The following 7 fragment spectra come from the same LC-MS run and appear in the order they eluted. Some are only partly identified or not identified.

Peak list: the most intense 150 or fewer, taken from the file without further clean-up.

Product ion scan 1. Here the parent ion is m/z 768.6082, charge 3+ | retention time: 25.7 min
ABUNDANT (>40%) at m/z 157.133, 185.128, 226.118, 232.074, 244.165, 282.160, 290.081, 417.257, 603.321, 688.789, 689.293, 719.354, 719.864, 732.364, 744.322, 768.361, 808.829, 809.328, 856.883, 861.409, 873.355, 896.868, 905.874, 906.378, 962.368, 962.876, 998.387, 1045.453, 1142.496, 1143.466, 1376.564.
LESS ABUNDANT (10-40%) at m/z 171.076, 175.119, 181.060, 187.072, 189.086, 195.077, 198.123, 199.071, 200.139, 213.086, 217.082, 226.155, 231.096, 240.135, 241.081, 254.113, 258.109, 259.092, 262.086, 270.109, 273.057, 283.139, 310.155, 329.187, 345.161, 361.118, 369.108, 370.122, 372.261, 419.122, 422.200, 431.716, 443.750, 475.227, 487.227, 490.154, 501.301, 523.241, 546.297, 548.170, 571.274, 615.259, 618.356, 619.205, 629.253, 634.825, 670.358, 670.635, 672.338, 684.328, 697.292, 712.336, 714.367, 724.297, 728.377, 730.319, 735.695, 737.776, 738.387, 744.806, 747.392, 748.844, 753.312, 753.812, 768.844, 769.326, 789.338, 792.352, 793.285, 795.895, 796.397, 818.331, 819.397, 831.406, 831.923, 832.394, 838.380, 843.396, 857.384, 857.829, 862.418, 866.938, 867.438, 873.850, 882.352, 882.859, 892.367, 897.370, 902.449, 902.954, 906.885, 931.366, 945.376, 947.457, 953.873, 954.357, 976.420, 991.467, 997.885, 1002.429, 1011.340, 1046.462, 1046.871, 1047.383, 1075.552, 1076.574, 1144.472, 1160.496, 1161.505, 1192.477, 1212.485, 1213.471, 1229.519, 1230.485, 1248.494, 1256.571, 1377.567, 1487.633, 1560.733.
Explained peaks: 157.133 [a2], 185.128 [b2], 345.161 [b3], 417.257 [y4], 422.200 [y8-H2O^2+], 546.297 [y5], 603.321 [y6], 732.364 [y7], 737.776 [y13-H3PO4^2+], 843.396 [y8-H2O], 861.409 [y8], 862.418 [y8 isotope], 976.420 [y9], 1045.453 [y10-H3PO4], 1046.462 [y10-H3PO4 isotope], 1046.871 [y18-H3PO4^2+], 1160.496 [y11-H3PO4], 1161.505 [y11-H3PO4 isotope]
Match: IAC(+57.02)EEEFS(+79.97)DS(+79.97)DEEGEGGRK (very high, 99%)
Mods: carbamidomethylation on C3, phosphorylation on S8 and phosphorylation on S10
Calculated mass: 2302.7974 Da
Taxon: Mus musculus

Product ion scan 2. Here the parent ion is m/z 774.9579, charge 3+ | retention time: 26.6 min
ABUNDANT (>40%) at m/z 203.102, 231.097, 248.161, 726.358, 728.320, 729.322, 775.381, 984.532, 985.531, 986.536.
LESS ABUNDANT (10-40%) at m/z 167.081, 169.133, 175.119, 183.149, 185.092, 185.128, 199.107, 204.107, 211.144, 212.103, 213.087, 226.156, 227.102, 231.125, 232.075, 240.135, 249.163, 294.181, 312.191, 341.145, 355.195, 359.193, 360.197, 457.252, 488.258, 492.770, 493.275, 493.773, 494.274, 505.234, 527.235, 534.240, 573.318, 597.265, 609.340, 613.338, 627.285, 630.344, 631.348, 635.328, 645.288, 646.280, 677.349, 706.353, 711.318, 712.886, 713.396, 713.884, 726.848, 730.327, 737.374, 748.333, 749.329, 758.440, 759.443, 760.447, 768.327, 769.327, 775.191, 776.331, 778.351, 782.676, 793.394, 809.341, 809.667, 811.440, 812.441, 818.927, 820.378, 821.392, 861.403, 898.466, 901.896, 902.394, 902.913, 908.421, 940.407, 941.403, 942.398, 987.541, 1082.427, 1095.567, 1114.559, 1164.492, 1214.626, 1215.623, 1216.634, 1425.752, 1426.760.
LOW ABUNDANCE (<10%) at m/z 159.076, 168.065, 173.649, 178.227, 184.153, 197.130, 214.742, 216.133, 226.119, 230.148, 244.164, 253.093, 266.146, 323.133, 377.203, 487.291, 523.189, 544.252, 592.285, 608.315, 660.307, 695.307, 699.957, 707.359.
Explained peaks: 175.119 [y1], 232.075 [b2], 488.258 [y4], 635.328 [y5], 793.394 [y7], 908.421 [y8]
Match: AC(+57.02)SAGEDPNGSDSS(+79.97)DSAFQNAR (very low, 35%); AC(+57.02)SAGEDPNGSDS(+79.97)SDSAFQNAR (very low, 30%); AC(+57.02)S(+79.97)AGEDPNGSDSSDSAFQNAR (very low, 15%); AC(+57.02)SAGEDPNGS(+79.97)DSSDSAFQNAR (very low, 10%)
Taxon: Mus musculus

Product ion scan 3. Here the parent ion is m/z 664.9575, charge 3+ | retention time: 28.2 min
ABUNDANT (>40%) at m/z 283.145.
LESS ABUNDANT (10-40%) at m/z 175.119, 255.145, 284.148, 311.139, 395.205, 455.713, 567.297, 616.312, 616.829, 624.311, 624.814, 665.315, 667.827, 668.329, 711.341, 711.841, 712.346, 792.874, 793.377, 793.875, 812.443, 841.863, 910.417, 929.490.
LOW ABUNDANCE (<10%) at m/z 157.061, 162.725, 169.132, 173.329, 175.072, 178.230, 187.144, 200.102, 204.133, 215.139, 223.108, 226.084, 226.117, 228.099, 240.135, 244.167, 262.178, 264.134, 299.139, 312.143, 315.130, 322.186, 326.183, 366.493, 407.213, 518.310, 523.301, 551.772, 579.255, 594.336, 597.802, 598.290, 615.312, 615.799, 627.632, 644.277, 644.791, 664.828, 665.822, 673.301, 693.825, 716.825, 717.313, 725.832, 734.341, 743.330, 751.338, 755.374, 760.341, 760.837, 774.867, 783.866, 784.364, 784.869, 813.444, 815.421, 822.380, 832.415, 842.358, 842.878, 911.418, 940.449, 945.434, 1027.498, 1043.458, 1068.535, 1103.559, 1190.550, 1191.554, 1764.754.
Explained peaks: 157.061 [internal-SS-H2O], 175.072 [internal-SS], 255.145 [y2], 283.145 [a2], 284.148 [a2 isotope], 311.139 [b2], 312.143 [b2 isotope], 326.183 [y3], 395.205 [y4-H3PO4], 523.301 [y5-H3PO4], 594.336 [y6-H3PO4], 624.311 [y13-H3PO4^2+], 624.814 [y13-H3PO4^2+ isotope], 644.791 [y12^2+], 667.827 [y14-H3PO4^2+], 668.329 [y14-H3PO4^2+ isotope], 673.301 [y13^2+], 711.341 [y15-H3PO4^2+], 711.841 [y15-H3PO4^2+ isotope], 712.346 [y15-H3PO4^2+ 2nd isotope], 716.825 [y14^2+], 760.341 [y15^2+], 760.837 [y15^2+ isotope], 792.874 [y16-H3PO4^2+], 793.377 [y16-H3PO4^2+ isotope], 793.875 [y16-H3PO4^2+ 2nd isotope], 841.863 [y16^2+], 842.358 [y16^2+ isotope], 929.490 [y9-H3PO4], 1103.559 [y11-H3PO4]
Match: FYYSSGSSSPTHAKS(+79.97)AHV (high, 95%)
Mods: phosphorylation on S15
Calculated mass: 1991.8415 Da
Taxon: Mus musculus

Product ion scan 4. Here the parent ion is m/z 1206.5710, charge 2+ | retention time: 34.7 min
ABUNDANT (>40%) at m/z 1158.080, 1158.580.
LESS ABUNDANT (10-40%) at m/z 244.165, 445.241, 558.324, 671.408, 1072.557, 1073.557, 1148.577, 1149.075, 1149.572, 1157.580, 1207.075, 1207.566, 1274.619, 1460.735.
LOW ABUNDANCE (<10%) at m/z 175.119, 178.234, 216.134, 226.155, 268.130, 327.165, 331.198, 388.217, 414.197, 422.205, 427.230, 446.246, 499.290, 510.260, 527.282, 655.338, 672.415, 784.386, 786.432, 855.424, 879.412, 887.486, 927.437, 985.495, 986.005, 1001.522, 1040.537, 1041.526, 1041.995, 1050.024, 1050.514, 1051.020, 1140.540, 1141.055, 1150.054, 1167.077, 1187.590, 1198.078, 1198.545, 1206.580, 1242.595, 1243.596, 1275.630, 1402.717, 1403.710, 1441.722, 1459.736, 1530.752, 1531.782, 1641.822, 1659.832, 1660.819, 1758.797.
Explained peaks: 216.134 [b2], 226.155 [y2-H2O], 244.165 [y2], 327.165 [b3-H2O], 331.198 [y3], 388.217 [y4], 414.197 [b4-H3PO4], 427.230 [y5-H2O], 445.241 [y5], 446.246 [y5 isotope], 527.282 [b5-H3PO4], 558.324 [y6], 655.338 [b6-H3PO4], 671.408 [y7], 672.415 [y7 isotope], 784.386 [b7-H3PO4], 786.432 [y8], 855.424 [b8-H3PO4], 887.486 [y9], 985.495 [y20-H3PO4^2+], 1001.522 [y10], 1040.537 [b10-H3PO4], 1050.024 [y21-H3PO4^2+], 1072.557 [y11], 1073.557 [y11 isotope], 1157.580 [p-H3PO4^2+], 1158.080 [p-H3PO4^2+ isotope], 1158.580 [p-H3PO4^2+ 2nd isotope], 1187.590 [y12], 1242.595 [b12-H3PO4], 1243.596 [b12-H3PO4 isotope], 1274.619 [y13], 1275.630 [y13 isotope], 1402.717 [y14], 1403.710 [y14 isotope], 1441.722 [y15-H2O], 1459.736 [y15], 1460.735 [y15 isotope], 1641.822 [y17-H2O], 1659.832 [y17]
Match: SKES(+79.97)LQEAGKSDANTDLIGGSPK (very high, 99%)
Mods: phosphorylation on S4
Calculated mass: 2411.1217 Da
Taxon: Mus musculus

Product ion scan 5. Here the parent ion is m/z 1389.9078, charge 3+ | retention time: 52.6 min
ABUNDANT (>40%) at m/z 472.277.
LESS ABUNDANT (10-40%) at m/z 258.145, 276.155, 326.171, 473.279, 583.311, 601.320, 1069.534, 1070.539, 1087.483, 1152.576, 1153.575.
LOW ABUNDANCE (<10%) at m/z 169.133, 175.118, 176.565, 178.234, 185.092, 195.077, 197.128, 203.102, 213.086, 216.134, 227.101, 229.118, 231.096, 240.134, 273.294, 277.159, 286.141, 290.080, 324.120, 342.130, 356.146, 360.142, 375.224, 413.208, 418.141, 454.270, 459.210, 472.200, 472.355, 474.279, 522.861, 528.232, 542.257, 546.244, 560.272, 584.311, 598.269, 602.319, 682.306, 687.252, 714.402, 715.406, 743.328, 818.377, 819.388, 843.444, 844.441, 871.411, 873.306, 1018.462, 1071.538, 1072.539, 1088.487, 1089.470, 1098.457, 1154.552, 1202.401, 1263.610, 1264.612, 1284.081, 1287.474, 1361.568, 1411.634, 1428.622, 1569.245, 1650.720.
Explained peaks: 169.133 [internal-PV-CO], 197.128 [internal-PV], 203.102 [a2], 213.086 [b2-H2O], 216.134 [internal-SK], 227.101 [internal-PE], 229.118 [internal-EV], 231.096 [b2], 258.145 [y2-H2O], 276.155 [y2], 277.159 [y2 isotope], 290.080 [internal-EC(+57.02)], 326.171 [internal-EPV], 342.130 [b3-H2O], 356.146 [internal-PEE], 360.142 [b3], 375.224 [y3], 418.141 [internal-C(+57.02)EQ], 454.270 [y4-H2O], 459.210 [b4], 472.277 [y4], 473.279 [y4 isotope], 474.279 [y4 2nd isotope], 528.232 [b5-H2O], 546.244 [b5], 583.311 [y5-H2O], 584.311 [y5-H2O isotope], 598.269 [internal-PEELE], 601.320 [y5], 602.319 [y5 isotope], 714.402 [y6], 715.406 [y6 isotope], 743.328 [b15-H3PO4^2+], 818.377 [b8], 819.388 [b8 isotope], 843.444 [y7], 844.441 [y7 isotope], 871.411 [b9-H2O], 1018.462 [b10], 1069.534 [y9], 1070.539 [y9 isotope], 1071.538 [y9 2nd isotope], 1072.539 [y9 3rd isotope], 1087.483 [b11-H3PO4], 1088.487 [b11-H3PO4 isotope], 1152.576 [y10-H3PO4], 1153.575 [y10-H3PO4 isotope], 1361.568 [y11-NH3], 1428.622 [b14-H3PO4]
Match: ETEVSKGSAES(+79.97)PDEGITTTEGEGEC(+57.02)EQT(+79.97)PEELEPVEK (moderate, 80%); other (very low, 20%)

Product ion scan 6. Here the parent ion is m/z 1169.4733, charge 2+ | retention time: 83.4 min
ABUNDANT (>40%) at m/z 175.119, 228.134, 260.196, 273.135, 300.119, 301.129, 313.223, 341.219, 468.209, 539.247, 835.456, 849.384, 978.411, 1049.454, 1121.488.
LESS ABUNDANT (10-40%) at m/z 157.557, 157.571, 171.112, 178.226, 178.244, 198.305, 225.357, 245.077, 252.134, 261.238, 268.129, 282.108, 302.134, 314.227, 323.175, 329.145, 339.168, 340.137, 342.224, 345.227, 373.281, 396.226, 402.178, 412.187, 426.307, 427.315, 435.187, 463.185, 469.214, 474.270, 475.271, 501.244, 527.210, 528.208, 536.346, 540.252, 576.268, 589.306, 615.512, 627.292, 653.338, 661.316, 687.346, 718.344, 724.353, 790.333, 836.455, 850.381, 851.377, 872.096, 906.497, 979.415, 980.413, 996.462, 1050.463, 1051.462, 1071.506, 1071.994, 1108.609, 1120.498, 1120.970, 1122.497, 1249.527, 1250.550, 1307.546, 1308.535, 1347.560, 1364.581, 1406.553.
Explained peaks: 260.196 [y2], 273.135 [a2], 282.108 [internal-PSD-H2O], 300.119 [internal-PSD], 301.129 [b2], 302.134 [b2 isotope], 373.281 [y3], 402.178 [b3], 463.185 [internal-PSDY], 501.244 [b4], 536.346 [y4], 576.268 [internal-PSDYI], 627.292 [b6-H3PO4], 835.456 [y7], 836.455 [y7 isotope], 906.497 [y8], 1120.498 [p-H3PO4^2+]
Match: HYTVGS(+79.97)YDS(+79.97)FDAPSDYIIK (low, 45%); HYTVGS(+79.97)Y(+79.97)DSFDAPSDYIIK (low, 40%); HYTVGSY(+79.97)DS(+79.97)FDAPSDYIIK (very low, 10%)
Taxon: Mus musculus

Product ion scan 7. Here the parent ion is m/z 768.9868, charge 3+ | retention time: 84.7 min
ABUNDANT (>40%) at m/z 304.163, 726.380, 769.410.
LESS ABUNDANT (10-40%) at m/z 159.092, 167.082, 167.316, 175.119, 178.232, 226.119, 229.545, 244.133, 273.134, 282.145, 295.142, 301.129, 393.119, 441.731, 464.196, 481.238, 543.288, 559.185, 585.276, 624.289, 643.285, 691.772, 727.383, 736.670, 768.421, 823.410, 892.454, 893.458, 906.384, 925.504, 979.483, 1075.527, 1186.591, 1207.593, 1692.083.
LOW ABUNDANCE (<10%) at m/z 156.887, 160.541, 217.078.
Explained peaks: 159.092 [immonium W], 175.119 [y1], 273.134 [a2], 301.129 [b2], 304.163 [y2], 393.119 [internal-PQS(+79.97)], 464.196 [b3], 691.772 [y11^2+], 726.380 [y6], 727.383 [y6 isotope], 892.454 [y8-H3PO4], 893.458 [y8-H3PO4 isotope], 906.384 [b7-NH3]
Match: NWYQSMIPQS(+79.97)PS(+79.97)PPLDER (high, 85%); other (very low, 15%)
Mods: phosphorylation on S10 and phosphorylation on S12
Calculated mass: 2303.9324 Da
Taxon: Mus musculus

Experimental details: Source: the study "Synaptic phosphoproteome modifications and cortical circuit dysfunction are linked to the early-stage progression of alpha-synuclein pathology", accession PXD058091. Sample from Mus musculus. Recorded for this sample: strain: C57; material: sensorimotor cortex homogenate; treatment: monomeric alpha-synuclein (control); time: 3 months post-injection; extract: phosphopeptide enrichment (PolyMAC). Digest: trypsin. Acquisition: HCD on Orbitrap Fusion Lumos.